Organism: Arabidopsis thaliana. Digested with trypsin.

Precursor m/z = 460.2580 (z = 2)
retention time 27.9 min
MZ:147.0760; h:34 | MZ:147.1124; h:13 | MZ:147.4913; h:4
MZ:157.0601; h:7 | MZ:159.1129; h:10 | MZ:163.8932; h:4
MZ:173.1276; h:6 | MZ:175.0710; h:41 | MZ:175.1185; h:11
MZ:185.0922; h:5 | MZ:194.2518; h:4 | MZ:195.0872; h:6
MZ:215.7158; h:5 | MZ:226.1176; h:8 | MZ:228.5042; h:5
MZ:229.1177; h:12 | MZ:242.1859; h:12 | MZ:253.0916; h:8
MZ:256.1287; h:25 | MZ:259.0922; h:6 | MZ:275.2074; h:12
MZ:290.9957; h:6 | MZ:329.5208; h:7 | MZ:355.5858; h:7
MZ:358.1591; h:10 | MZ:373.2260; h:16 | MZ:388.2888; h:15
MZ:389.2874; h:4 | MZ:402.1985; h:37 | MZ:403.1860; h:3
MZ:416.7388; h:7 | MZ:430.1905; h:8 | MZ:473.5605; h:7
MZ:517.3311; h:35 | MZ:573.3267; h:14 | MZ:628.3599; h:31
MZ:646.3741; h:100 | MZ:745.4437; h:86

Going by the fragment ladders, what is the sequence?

The precursor is at m/z 460.2580, its charge is 2+, and its neutral mass is 918.501 Da.

y series | from C-terminus | start H2O + H+ (19.018):
y1 147.1124: +128.0946 = K
y2 275.2074: +128.0950 = K
y3 388.2888: +113.0814 = L/I
y4 517.3311: +129.0423 = E
y5 646.3741: +129.0430 = E
y6 745.4437: +99.0696 = V
Step from the last y ion to MH+: 174.07 = a gap that may be A + C, or S + S (this step gives no order)

b ions in order from the N-terminus, measured from a proton (1.007):
b2 175.0710: +174.0637 = a gap that may be A + C, or S + S (this step gives no order)
b4 403.1860: +228.1150 = a gap that may be D + L/I, or E + V (this step gives no order)

Together the steps give {174.0637}VEELKK, with each open stretch written as its mass. Read L as L or I.

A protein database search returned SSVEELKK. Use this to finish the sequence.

174.0637: SS, 174.064 by calculation
Peptide mass: 918.502 Da (calculated).

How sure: confident, 99%
Ion assignments:
a2: 147.0760
y1: 147.1124
b2-H2O: 157.0601
b2: 175.0710
int. VE: 229.1177
int. LK: 242.1859
b3-H2O: 256.1287
int. EE: 259.0922
y2: 275.2074
int. VEE: 358.1591
y6++: 373.2260
y3: 388.2888
b4: 403.1860
y7++: 416.7388
y4: 517.3311
y5-H2O: 628.3599
y5: 646.3741
y6: 745.4437